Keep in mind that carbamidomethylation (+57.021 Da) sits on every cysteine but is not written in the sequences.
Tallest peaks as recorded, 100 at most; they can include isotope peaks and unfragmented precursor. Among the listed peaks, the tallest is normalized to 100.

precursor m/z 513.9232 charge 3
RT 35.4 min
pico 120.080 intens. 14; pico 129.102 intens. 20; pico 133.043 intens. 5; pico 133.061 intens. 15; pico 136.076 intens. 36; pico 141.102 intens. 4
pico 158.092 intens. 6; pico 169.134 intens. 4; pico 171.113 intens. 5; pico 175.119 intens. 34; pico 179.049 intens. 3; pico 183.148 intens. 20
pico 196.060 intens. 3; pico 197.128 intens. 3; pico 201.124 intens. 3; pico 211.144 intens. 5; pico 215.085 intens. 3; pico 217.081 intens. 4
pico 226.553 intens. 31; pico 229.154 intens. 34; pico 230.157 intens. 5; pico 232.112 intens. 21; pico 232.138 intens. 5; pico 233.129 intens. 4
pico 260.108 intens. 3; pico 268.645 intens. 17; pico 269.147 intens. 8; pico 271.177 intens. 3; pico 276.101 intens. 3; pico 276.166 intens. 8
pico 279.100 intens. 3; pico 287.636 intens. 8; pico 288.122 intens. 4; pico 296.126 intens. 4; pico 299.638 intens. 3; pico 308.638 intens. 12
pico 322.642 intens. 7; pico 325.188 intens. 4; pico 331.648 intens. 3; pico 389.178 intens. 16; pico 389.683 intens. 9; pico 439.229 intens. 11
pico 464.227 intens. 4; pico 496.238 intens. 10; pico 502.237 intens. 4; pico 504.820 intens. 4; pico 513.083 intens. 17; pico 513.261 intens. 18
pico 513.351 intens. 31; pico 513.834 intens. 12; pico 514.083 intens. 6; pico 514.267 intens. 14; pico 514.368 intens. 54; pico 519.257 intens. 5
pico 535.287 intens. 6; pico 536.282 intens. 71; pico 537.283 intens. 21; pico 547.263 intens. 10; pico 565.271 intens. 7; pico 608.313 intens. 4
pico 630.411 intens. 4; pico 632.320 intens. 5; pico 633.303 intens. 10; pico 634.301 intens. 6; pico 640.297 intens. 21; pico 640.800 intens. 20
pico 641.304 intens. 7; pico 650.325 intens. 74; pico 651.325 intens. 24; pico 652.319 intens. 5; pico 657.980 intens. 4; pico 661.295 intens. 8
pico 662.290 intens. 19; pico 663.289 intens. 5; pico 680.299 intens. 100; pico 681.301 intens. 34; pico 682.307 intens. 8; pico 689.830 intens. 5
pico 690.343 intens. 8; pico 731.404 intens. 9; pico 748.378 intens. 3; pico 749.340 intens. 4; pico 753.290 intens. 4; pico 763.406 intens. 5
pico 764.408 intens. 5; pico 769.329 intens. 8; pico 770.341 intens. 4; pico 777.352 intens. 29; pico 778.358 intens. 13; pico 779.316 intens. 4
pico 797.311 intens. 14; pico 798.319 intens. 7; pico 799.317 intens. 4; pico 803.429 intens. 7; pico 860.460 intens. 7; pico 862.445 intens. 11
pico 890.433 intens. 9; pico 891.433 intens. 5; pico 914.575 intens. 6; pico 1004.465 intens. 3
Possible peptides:
- GRYSTDPINPYTR: 0.99
Elemental formula: C67H102N20O22 | Theoretical neutral mass: 1538.7478 Da | Precursor mass error: +0.0 ppm | Matched intensity: 53% | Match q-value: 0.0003 | Protein's organism: Fervidobacterium changbaicum | Precursor neutral mass: 1538.748 Da | Cleavage: one end was not made by the enzyme
Marked peaks:
175.119,y1
276.166,y2
439.229,y3
536.282,y4
268.645,y4 2+
650.325,y5
763.406,y6
860.460,y7
464.227,b4
565.271,b5
680.299,b6
777.352,b7
389.178,b7 2+
890.433,b8
158.092,y1-NH3
519.257,y4-NH3
633.303,y5-NH3
547.263,b5-H2O
662.290,b6-H2O
331.648,b6-H2O 2+
862.445,a8
183.148,internal-PI-CO
211.144,internal-PI
217.081,internal-TD
325.188,internal-PIN
136.076,imm. Y
269.147,y4 2+ M+1
389.683,b7 2+ M+1
537.283,y4 M+1
634.301,y5-NH3 M+1
651.325,y5 M+1
663.289,b6-H2O M+1
681.301,b6 M+1
682.307,b6 M+2
764.408,y6 M+1
778.358,b7 M+1
891.433,b8 M+1

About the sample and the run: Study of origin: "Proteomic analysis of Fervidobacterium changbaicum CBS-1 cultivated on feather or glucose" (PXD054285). Origin (species): Fervidobacterium changbaicum. Recorded for this sample: strain: CBS-1; genome: CP026721. Enzyme: trypsin. Measurements were performed with Orbitrap Exploris 480 as the instrument.